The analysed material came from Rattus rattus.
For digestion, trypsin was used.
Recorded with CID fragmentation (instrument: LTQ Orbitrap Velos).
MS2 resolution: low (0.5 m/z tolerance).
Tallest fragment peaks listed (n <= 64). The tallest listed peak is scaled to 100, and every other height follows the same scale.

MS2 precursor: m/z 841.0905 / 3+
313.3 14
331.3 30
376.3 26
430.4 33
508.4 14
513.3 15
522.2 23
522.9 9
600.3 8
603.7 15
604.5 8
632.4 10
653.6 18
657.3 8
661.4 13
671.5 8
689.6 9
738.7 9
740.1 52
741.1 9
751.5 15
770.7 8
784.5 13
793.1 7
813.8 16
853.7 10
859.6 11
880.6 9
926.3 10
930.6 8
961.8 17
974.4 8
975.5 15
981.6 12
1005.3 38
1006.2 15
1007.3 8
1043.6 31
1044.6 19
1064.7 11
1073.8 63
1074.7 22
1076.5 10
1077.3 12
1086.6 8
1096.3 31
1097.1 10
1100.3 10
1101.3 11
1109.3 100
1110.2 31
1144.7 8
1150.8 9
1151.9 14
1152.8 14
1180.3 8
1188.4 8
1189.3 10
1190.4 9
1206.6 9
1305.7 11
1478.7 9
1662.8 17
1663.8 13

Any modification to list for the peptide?
Yes. To be listed: an iTRAQ 8-plex tag on the N-terminus.

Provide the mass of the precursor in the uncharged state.
2520.250 Da, the result of (m/z minus 1.00728) times 3.

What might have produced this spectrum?
1. [+304.2054]-AHSALSGDYVIEDVQGEDRR 99%

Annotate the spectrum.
{"y2-H2O": 313.3, "y2": 331.3, "b1": 376.3, "y7 2+": 430.4, "b2": 513.3, "y5": 632.4, "b10 2+": 653.6, "b4": 671.5, "y12 2+": 740.1, "b5": 784.5, "y7": 859.6, "y16 2+": 926.3, "y17 2+": 961.8, "y18 2+": 1005.3, "b8": 1043.6, "b8 M+1": 1044.6, "y19-H2O 2+": 1064.7, "y19 2+": 1073.8, "y9-NH3": 1086.6, "b18 2+": 1096.3, "b9": 1206.6, "b10": 1305.7, "y12": 1478.7, "b13": 1662.8, "b13 M+1": 1663.8}

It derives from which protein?
eEF1A lysine and N-terminal methyltransferase (Mettl13, A0A8I5ZV13, Rattus norvegicus), residues 390 to 409.